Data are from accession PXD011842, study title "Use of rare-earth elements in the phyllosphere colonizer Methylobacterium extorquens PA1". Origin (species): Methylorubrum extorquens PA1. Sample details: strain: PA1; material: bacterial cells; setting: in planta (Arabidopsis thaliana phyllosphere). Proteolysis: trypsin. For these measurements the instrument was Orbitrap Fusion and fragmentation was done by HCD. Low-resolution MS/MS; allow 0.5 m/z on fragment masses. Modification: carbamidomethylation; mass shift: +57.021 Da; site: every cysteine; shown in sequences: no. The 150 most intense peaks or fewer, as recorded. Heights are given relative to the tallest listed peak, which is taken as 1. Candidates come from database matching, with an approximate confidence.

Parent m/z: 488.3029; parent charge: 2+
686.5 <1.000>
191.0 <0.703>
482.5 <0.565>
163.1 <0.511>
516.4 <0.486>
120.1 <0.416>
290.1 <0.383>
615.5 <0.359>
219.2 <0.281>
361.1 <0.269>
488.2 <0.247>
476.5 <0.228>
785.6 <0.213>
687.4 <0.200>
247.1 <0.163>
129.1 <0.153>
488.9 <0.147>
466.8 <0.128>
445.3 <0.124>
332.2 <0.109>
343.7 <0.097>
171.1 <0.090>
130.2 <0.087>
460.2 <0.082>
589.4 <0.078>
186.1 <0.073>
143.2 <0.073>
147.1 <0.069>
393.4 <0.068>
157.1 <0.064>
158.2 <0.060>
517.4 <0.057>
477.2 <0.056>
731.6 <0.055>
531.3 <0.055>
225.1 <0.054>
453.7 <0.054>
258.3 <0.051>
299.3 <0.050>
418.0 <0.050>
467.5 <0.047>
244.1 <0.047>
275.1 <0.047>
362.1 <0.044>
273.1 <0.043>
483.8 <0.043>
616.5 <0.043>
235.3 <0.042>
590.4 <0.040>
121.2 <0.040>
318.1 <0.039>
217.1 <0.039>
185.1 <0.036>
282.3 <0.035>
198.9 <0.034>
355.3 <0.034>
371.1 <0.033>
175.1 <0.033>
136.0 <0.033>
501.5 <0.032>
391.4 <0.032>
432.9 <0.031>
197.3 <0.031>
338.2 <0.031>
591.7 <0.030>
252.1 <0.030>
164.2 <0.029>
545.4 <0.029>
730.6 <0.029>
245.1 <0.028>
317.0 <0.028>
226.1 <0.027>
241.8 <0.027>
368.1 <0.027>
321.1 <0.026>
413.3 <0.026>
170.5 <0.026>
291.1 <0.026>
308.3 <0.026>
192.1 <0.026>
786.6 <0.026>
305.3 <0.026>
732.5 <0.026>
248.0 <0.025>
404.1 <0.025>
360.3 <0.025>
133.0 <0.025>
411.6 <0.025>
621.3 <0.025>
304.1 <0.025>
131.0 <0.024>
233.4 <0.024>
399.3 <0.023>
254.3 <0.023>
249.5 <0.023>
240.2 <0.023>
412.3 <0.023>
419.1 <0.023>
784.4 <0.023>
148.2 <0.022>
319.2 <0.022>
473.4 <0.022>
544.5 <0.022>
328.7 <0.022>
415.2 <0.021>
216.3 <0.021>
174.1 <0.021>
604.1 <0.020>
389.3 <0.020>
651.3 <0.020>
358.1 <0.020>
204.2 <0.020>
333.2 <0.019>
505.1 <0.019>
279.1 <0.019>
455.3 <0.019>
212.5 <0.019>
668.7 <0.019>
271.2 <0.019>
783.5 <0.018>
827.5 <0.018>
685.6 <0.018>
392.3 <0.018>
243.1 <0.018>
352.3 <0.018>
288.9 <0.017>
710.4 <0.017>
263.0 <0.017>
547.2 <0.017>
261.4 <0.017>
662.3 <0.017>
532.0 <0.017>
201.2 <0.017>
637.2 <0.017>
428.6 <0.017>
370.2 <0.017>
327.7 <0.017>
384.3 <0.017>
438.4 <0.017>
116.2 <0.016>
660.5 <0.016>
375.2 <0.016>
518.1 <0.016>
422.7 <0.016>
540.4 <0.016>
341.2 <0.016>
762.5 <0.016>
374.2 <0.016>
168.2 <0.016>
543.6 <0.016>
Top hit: (+43.01)-FVAVALGKK
Reliability: probable, 85%
Also possible: something unlisted [unlikely, 15%]
Modifications: carbamylation on the N-terminus
Molecular formula: C46H78N12O11
Backbone bonds with an ion: 7 of 8
Stretches of unproven order: G7-K8
Fragment matches: 147.1: y_1 | 332.2: y_3 | 445.3: y_4 | 516.4: y_5 | 615.5: y_6 | 686.5: y_7 | 343.7: y_7^2 | 785.6: y_8 | 191.0: b_1 | 290.1: b_2 | 361.1: b_3 | 460.2: b_4 | 531.3: b_5 | 129.1: y_1-H2O | 163.1: a_1 | 120.1: immonium F | 362.1: b_3 13C | 517.4: y_5 13C | 616.5: y_6 13C | 687.4: y_7 13C | 786.6: y_8 13C